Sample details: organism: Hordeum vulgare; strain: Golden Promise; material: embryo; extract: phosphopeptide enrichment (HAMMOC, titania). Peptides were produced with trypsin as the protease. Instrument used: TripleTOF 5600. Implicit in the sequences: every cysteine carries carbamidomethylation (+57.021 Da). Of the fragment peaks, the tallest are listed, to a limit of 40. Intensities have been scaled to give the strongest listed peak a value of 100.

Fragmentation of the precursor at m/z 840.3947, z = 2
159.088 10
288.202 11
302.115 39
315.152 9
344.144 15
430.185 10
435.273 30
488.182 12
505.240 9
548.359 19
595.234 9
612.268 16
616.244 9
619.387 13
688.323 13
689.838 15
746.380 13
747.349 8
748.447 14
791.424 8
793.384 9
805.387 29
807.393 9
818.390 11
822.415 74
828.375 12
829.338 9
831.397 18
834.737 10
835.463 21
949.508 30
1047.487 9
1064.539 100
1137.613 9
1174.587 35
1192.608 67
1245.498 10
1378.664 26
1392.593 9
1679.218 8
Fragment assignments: 1064.539 y9, 1192.608 y10, 302.115 b2, 1174.587 y10-H2O, 435.273 y3, 949.508 y8, 1378.664 y11, 835.463 y7, 548.359 y4, 831.397 p-H2O^2, 689.838 y11^2, 748.447 y6, 619.387 y5, 288.202 y2, 1245.498 b10, 1392.593 b11, 616.244 b4
Peptide call: DWWQDNSEALFLR
Assignment confidence: 0.99
Mods: none
Precursor error: +0.5 ppm
Share of listed intensity explained: 59%
Backbone bonds with an ion: 10 of 12
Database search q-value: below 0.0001
Neutral mass: 1678.775 Da
Order not shown by the fragments: D1-W2, L12-R13